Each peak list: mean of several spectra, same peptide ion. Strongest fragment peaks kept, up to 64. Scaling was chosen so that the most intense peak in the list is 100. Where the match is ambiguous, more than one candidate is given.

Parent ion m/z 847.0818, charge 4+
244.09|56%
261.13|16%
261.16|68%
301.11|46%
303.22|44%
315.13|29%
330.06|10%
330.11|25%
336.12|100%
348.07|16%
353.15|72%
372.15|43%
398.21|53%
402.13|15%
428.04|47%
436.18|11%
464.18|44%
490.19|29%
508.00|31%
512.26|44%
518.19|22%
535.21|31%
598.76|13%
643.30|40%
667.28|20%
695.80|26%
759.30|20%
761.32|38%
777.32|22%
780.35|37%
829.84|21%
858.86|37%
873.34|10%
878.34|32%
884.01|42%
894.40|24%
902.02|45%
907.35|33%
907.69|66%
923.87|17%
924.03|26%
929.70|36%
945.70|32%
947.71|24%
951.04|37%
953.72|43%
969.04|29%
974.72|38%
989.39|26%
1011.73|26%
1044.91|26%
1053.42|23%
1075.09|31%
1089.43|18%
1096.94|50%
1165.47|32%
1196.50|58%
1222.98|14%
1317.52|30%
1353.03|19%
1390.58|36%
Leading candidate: YGDQAMAGM[Oxidation]DHSQMMGHMGHGNMNHMNHGGK, likely, 70%; else YGDQAM[Oxidation]AGMDHSQMMGHMGHGNMNHMNHGGK, long shot, 30%
The fragments leave the site open.
From protein: Multicopper oxidase CueO (cueO, P36649)
Protein's organism: Escherichia coli
Matched peaks, taking the likeliest candidate: 336.12 = b(3), 261.16 = y(3), 907.69 = y(25)^3 iso1, 1196.50 = y(11), 244.09 = int. DQ, 398.21 = y(4), 1096.94 = y(20)^2, 301.11 = int. GDQ, 512.26 = y(5), 464.18 = b(4), 372.15 = int. GDQA, 643.30 = y(6), 974.72 = y(27)^3, 761.32 = y(14)^2, 951.04 = y(26)^3, 780.35 = y(7), 1390.58 = y(13), 907.35 = y(25)^3, 1165.47 = y(21)^2, 535.21 = b(5), 315.13 = int. DQA, 695.80 = y(13)^2, 1044.91 = y(19)-NH3^2, 989.39 = y(18)^2, 894.40 = y(8), 1053.42 = y(19)^2, 777.32 = y(21)^3, 518.19 = b(5)-NH3, 829.84 = y(15)^2, 667.28 = y(12)^2, 923.87 = y(17)^2, 1222.98 = y(22)^2, 598.76 = y(11)^2, 436.18 = a(4)

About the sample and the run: Derived from Escherichia coli. How were the ions fragmented? By HCD.